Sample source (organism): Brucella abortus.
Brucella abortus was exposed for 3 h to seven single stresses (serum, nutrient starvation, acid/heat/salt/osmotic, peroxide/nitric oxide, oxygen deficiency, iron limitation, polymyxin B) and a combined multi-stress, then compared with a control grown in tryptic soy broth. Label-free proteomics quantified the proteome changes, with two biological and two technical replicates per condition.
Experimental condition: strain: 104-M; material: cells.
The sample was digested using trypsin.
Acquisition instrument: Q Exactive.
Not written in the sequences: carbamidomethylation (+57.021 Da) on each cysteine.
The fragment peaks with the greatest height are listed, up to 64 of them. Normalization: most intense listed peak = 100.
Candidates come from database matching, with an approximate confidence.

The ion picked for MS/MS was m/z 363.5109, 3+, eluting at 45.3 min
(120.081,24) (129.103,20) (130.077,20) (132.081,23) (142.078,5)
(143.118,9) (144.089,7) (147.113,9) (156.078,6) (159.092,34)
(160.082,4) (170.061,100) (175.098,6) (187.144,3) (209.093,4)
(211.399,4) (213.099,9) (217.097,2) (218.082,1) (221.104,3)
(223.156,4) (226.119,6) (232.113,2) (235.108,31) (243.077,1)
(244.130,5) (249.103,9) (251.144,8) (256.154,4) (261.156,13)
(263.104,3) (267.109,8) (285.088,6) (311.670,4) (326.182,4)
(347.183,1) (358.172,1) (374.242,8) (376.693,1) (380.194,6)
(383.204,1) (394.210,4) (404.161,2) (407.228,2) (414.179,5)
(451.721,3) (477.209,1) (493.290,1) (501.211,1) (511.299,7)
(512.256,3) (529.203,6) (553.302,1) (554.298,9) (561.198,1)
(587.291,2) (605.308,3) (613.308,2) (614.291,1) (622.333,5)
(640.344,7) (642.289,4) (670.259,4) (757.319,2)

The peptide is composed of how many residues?
It contains 8 residues.

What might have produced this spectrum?
#1 WDFEHLNK	99%

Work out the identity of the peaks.
147.113 = y1+; 261.156 = y2+; 374.242 = y3+; 511.299 = y4+; 256.154 = y4++; 640.344 = y5+; 394.210 = y6++; 451.721 = y7++; 129.103 = y1-H2O+; 244.130 = y2-NH3+; 493.290 = y4-H2O+; 622.333 = y5-H2O+; 311.670 = y5-H2O++; 380.194 = int. EHL; 414.179 = int. FEH; 529.203 = int. DFEH; 120.081 = immonium F; 159.092 = immonium W

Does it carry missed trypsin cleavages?
Missed sites: 0.